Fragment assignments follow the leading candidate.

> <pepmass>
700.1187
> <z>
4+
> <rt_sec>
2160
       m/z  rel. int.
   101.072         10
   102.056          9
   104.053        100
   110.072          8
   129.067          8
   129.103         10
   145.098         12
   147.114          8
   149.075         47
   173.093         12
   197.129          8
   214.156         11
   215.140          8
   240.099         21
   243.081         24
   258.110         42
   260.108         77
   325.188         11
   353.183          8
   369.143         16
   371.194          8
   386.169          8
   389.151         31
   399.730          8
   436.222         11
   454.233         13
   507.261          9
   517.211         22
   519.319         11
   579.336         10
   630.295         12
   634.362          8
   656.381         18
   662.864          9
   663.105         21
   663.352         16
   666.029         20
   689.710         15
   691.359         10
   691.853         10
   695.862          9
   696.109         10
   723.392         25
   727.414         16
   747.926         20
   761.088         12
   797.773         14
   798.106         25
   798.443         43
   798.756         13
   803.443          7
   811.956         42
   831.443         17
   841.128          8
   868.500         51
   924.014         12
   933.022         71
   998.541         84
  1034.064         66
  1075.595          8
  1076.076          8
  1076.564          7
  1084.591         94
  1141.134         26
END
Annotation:
  147.114 y1 +K
  519.319 y5
  656.381 y6 +H
  727.414 y7 +A
  399.730 y8^2 +A
  634.362 y12^2
  747.926 y14^2 +NL
  811.956 y15^2 +Q
  868.500 y16^2 +L
  579.336 y16^3
  933.022 y17^2 +E
  998.541 y18^2 +M
  666.029 y18^3
  1034.064 y19^2 +A
  689.710 y19^3
  1084.591 y20^2 +T
  723.392 y20^3
  1141.134 y21^2 +I
  761.088 y21^3
  260.108 b2 +MQ
  389.151 b3 +E
  517.211 b4 +Q
  630.295 b5 +I
  129.103 y1-18
  803.443 y15-17^2
  924.014 y17-18^2
  1076.076 y20-17^2
  243.081 b2-17
  695.862 p-17^4
  145.098 TA-28 internal
  173.093 TA internal
  197.129 IT-18 internal
  215.140 IT internal
  240.099 QE-18 internal
  258.110 QE internal
  353.183 EQI-18 internal
  371.194 EQI internal
  386.169 QEQ internal
  101.072 imm Q
  102.056 imm E
  104.053 imm M
  110.072 imm H
  696.109 p-17^4 13C
Putative IDs:
1) MQEQITAMELQNLREAIAAHTLSAK, confident
Chemical formula: C118H201N35O39S2; Mass error: +6.9 ppm; Bond coverage: 16 of 24; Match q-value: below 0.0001; Taxon: Acididesulfobacillus acetoxydans; Neutral mass: 2796.446 Da; Order not shown by the fragments: M1-Q2, N12-L13, R14-I17, T21-A24

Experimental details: The sample material stems from Acididesulfobacillus acetoxydans. The sample was digested using trypsin. Spectra from Orbitrap Exploris 480, fragmentation method HCD.